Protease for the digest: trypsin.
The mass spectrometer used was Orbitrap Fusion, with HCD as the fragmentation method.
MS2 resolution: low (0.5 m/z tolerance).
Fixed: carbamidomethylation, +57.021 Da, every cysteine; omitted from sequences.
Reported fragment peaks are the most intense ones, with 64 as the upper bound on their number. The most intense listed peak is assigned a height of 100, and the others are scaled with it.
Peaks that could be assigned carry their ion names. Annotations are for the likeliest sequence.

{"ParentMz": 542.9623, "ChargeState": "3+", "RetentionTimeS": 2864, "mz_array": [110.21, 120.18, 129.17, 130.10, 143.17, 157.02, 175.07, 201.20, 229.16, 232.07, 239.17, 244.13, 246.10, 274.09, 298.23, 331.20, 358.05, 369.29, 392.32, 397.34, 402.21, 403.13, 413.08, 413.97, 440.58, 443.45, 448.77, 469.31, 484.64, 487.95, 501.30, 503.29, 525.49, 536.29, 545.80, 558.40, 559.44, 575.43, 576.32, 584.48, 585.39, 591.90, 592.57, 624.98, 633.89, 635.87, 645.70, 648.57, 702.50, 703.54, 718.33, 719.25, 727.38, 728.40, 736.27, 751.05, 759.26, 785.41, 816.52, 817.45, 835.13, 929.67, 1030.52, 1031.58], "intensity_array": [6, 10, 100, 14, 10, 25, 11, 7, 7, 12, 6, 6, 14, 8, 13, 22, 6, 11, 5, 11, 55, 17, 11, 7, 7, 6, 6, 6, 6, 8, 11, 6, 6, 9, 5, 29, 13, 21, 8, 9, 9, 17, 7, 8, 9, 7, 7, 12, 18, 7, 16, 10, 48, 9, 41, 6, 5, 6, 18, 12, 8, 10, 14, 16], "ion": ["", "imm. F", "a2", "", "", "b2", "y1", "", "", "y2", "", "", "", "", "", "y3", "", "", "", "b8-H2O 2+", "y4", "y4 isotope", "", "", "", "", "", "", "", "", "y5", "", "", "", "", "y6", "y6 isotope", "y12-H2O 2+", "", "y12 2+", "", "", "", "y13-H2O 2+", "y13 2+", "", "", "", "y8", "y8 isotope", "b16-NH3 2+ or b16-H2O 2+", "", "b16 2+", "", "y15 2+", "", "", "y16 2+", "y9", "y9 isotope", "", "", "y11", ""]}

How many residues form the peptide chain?
Peptide length = 17 residues.

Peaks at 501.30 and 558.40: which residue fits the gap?
A difference of 57.10 is observed; it matches glycine (G), residue mass 57.02.

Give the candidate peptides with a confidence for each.
- GVGFVHTLNGSGVAVGR (confident)

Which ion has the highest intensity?
What appears at m/z 129.17 is a2, namely the first 2 residues (GV), charge 1+, minus CO.

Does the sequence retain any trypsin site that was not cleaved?
No.

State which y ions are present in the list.
y1, y2, y3, y4, y5, y6, y8, y9, y11, y12, y13, y15 and y16.